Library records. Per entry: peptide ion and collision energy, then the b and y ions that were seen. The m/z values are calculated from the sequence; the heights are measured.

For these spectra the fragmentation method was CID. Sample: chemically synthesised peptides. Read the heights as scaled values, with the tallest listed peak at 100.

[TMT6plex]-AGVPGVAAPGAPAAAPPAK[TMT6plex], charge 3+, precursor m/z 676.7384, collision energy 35
mz:272.686 ab:5 = y3^2; mz:321.213 ab:36 = y4^2; mz:356.731 ab:2 = y5^2; mz:376.276 ab:6 = y1
mz:392.250 ab:2 = y6^2; mz:447.313 ab:4 = y2; mz:457.297 ab:5 = b3; mz:476.295 ab:15 = y8^2
mz:511.813 ab:3 = y9^2; mz:540.324 ab:7 = y10^2; mz:544.366 ab:6 = y3; mz:554.350 ab:3 = b4
mz:588.851 ab:23 = y11^2; mz:611.371 ab:5 = b5; mz:624.369 ab:7 = y12^2; mz:641.418 ab:100 = y4
mz:659.888 ab:6 = y13^2; mz:709.422 ab:2 = y14^2; mz:710.440 ab:3 = b6; mz:712.456 ab:12 = y5
mz:737.933 ab:2 = y15^2; mz:781.477 ab:8 = b7; mz:783.493 ab:6 = y6; mz:786.459 ab:4 = y16^2
mz:835.993 ab:1 = y17^2; mz:852.514 ab:48 = b8; mz:854.530 ab:4 = y7; mz:864.504 ab:1 = y18^2
mz:951.582 ab:23 = y8; mz:1006.588 ab:1 = b10; mz:1022.620 ab:1 = y9; mz:1077.625 ab:28 = b11
mz:1079.641 ab:3 = y10; mz:1176.694 ab:2 = y11; mz:1387.790 ab:9 = b15

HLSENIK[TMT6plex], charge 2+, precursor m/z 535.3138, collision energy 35
mz:251.150 ab:55 = b2; mz:291.138 ab:3 = b5^2; mz:338.182 ab:5 = b3; mz:376.276 ab:36 = y1
mz:410.242 ab:2 = y5^2; mz:467.225 ab:11 = b4; mz:489.360 ab:12 = y2; mz:581.268 ab:5 = b5
mz:603.403 ab:14 = y3; mz:694.352 ab:11 = b6; mz:732.445 ab:12 = y4; mz:819.477 ab:100 = y5
mz:932.561 ab:9 = y6

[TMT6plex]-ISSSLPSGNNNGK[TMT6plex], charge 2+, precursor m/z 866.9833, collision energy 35
mz:343.254 ab:12 = b1; mz:376.276 ab:5 = y1; mz:430.286 ab:7 = b2; mz:433.297 ab:9 = y2
mz:508.770 ab:2 = y8^2; mz:517.318 ab:9 = b3; mz:547.340 ab:5 = y3; mz:604.350 ab:38 = b4
mz:652.344 ab:5 = y11^2; mz:661.383 ab:7 = y4; mz:717.434 ab:56 = b5; mz:775.426 ab:3 = y5
mz:814.487 ab:2 = b6; mz:832.447 ab:8 = y6; mz:901.519 ab:4 = b7; mz:919.479 ab:5 = y7
mz:958.541 ab:2 = b8; mz:1016.532 ab:100 = y8; mz:1072.584 ab:3 = b9; mz:1129.616 ab:10 = y9
mz:1186.627 ab:4 = b10; mz:1216.648 ab:7 = y10; mz:1300.669 ab:3 = b11; mz:1303.680 ab:6 = y11
mz:1357.691 ab:3 = b12; mz:1390.712 ab:17 = y12

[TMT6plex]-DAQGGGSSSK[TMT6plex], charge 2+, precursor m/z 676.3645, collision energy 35
mz:345.197 ab:62 = b1; mz:376.276 ab:21 = y1; mz:416.234 ab:22 = b2; mz:463.308 ab:32 = y2
mz:544.293 ab:67 = b3; mz:550.340 ab:27 = y3; mz:601.314 ab:23 = b4; mz:637.372 ab:17 = y4
mz:658.336 ab:100 = b5; mz:694.393 ab:16 = y5; mz:715.357 ab:9 = b6; mz:751.415 ab:16 = y6
mz:802.389 ab:26 = b7; mz:808.436 ab:97 = y7; mz:889.421 ab:9 = b8; mz:936.495 ab:39 = y8
mz:976.453 ab:5 = b9; mz:1007.532 ab:64 = y9

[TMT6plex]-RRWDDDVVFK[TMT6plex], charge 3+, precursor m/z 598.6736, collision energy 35
mz:271.690 ab:6 = b2^2; mz:364.730 ab:6 = b3^2; mz:376.276 ab:20 = y1; mz:386.271 ab:6 = b1
mz:422.243 ab:58 = b4^2; mz:476.271 ab:1 = y6^2; mz:479.756 ab:87 = b5^2; mz:523.344 ab:26 = y2
mz:533.785 ab:1 = y7^2; mz:537.270 ab:100 = b6^2; mz:542.372 ab:6 = b2; mz:586.804 ab:39 = b7^2
mz:622.413 ab:20 = y3; mz:626.824 ab:2 = y8^2; mz:636.338 ab:14 = b8^2; mz:704.875 ab:7 = y9^2
mz:709.873 ab:7 = b9^2; mz:721.481 ab:85 = y4; mz:836.508 ab:46 = y5; mz:843.479 ab:1 = b4
mz:951.535 ab:20 = y6; mz:958.506 ab:1 = b5; mz:1066.562 ab:1 = y7; mz:1252.641 ab:1 = y8

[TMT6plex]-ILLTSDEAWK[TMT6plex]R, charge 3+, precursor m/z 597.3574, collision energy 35
mz:343.254 ab:6 = b1; mz:359.732 ab:1 = y3^2; mz:395.250 ab:33 = y4^2; mz:456.338 ab:4 = b2
mz:459.772 ab:100 = y5^2; mz:517.285 ab:2 = y6^2; mz:560.801 ab:2 = y7^2; mz:569.422 ab:7 = b3
mz:611.325 ab:3 = y8^2; mz:667.867 ab:7 = y9^2; mz:670.470 ab:3 = b4; mz:724.409 ab:21 = y10^2
mz:757.502 ab:2 = b5; mz:808.477 ab:14 = b10^2; mz:872.529 ab:32 = b6; mz:918.536 ab:1 = y5
mz:1001.572 ab:7 = b7; mz:1072.609 ab:2 = b8

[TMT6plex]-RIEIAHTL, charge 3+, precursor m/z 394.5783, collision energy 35
mz:233.150 ab:19 = y2; mz:314.703 ab:12 = b3^2; mz:342.190 ab:16 = y6^2; mz:406.763 ab:12 = b5^2
mz:475.293 ab:100 = b6^2; mz:525.817 ab:21 = b7^2; mz:812.519 ab:2 = b5

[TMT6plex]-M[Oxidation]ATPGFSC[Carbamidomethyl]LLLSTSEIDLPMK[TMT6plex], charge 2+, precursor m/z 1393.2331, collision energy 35
mz:549.290 ab:15 = b3; mz:604.369 ab:85 = y3; mz:717.453 ab:100 = y4; mz:832.480 ab:31 = y5
mz:850.433 ab:8 = b6; mz:937.465 ab:8 = b7; mz:945.564 ab:15 = y6; mz:1074.607 ab:8 = y7
mz:1097.496 ab:8 = b8; mz:1119.092 ab:15 = y18^2; mz:1161.639 ab:15 = y8; mz:1210.580 ab:8 = b9
mz:1262.686 ab:31 = y9; mz:1323.664 ab:23 = b10; mz:1349.718 ab:69 = y10; mz:1436.748 ab:31 = b11
mz:1462.802 ab:23 = y11; mz:1523.780 ab:8 = b12; mz:1575.886 ab:15 = y12; mz:1840.902 ab:8 = b15
mz:1936.033 ab:15 = y15; mz:1953.986 ab:15 = b16

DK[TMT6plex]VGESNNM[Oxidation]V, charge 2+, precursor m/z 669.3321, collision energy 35
mz:265.122 ab:4 = y2; mz:379.165 ab:3 = y3; mz:379.716 ab:1 = b5^2; mz:473.292 ab:16 = b2
mz:493.208 ab:4 = y4; mz:537.275 ab:6 = b8^2; mz:572.361 ab:20 = b3; mz:580.240 ab:14 = y5
mz:610.793 ab:100 = b9^2; mz:611.819 ab:9 = y9^2; mz:629.382 ab:20 = b4; mz:709.282 ab:2 = y6
mz:758.425 ab:20 = b5; mz:766.304 ab:12 = y7; mz:845.457 ab:6 = b6; mz:865.372 ab:13 = y8
mz:959.500 ab:9 = b7; mz:1073.542 ab:10 = b8

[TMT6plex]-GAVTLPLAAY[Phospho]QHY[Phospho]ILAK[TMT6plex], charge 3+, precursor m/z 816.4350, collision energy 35
mz:287.192 ab:1 = b1; mz:358.229 ab:5 = b2; mz:376.276 ab:20 = y1; mz:447.313 ab:22 = y2
mz:457.297 ab:8 = b3; mz:527.288 ab:20 = y6^2; mz:558.345 ab:14 = b4; mz:560.397 ab:31 = y3
mz:671.429 ab:36 = b5; mz:673.481 ab:33 = y4; mz:712.833 ab:14 = y8^2; mz:748.351 ab:16 = y9^2
mz:766.397 ab:20 = b12^2; mz:768.482 ab:3 = b6; mz:783.870 ab:100 = y10^2; mz:840.412 ab:7 = y11^2
mz:881.566 ab:15 = b7; mz:887.912 ab:37 = b13^2; mz:888.938 ab:36 = y12^2; mz:916.511 ab:22 = y5
mz:944.454 ab:31 = b14^2; mz:945.480 ab:12 = y13^2; mz:952.603 ab:15 = b8; mz:996.004 ab:10 = y14^2
mz:1000.996 ab:19 = b15^2; mz:1023.640 ab:10 = b9; mz:1036.515 ab:12 = b16^2; mz:1045.538 ab:4 = y15^2
mz:1053.570 ab:7 = y6; mz:1081.057 ab:1 = y16^2; mz:1266.670 ab:6 = b10; mz:1394.728 ab:8 = b11